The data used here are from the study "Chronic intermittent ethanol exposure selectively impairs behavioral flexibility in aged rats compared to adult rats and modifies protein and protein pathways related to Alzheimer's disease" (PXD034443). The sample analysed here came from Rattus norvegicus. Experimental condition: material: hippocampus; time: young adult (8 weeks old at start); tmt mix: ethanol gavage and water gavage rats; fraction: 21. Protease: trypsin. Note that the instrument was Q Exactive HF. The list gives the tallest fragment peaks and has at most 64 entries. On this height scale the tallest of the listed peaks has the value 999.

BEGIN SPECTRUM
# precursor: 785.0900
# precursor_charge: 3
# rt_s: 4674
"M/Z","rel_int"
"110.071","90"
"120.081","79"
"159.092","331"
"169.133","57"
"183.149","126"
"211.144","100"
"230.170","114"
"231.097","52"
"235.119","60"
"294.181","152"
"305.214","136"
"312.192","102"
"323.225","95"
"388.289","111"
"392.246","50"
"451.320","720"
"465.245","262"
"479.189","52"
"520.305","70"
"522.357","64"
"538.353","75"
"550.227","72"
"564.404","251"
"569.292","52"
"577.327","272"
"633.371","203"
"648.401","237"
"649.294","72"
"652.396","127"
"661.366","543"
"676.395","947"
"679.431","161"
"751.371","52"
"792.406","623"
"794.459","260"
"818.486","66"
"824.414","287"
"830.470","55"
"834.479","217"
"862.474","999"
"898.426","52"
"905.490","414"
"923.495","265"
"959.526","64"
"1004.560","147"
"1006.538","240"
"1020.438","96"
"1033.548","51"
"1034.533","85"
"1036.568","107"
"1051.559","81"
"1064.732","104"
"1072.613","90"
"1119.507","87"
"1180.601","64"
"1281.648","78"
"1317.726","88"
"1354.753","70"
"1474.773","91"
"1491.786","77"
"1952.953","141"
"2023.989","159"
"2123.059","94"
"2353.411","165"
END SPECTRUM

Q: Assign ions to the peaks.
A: 451.320 y1 +K[+304.2071], 564.404 y2 +L, 679.431 y3 +D, 794.459 y4 +D, 923.495 y5 +E, 1051.559 y6 +Q, 1180.601 y7 +E, 1281.648 y8 +T, 1491.786 y10 +PL, 392.246 b1 +[+304.2071]-S, 520.305 b2 +Q, 577.327 b3 +G, 676.395 b4 +V, 862.474 b5 +W, 959.526 b6 +P, 1072.613 b7 +L, 905.490 y5-H2O, 1033.548 y6-H2O, 1034.533 y6-NH3, 648.401 a4, 834.479 a5, 183.149 internal-PL-CO, 211.144 internal-PL, 231.097 internal-TE, 294.181 internal-PLT-H2O, 312.192 internal-PLT, 569.292 internal-PLTEQ, 159.092 imm(W), 305.214 tag ion

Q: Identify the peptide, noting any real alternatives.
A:
  [+304.2071]-SQGVWPLTEQEDDLK[+304.2071] - high

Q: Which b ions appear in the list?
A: b1, b2, b3, b4, b5, b6 and b7.

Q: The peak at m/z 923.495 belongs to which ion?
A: The ion y5 accounts for m/z 923.495: the last 5 residues (EDDLK), charge 1+.

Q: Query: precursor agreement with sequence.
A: The calculated m/z equals 785.0892; accordingly, the error equals +1.0 ppm.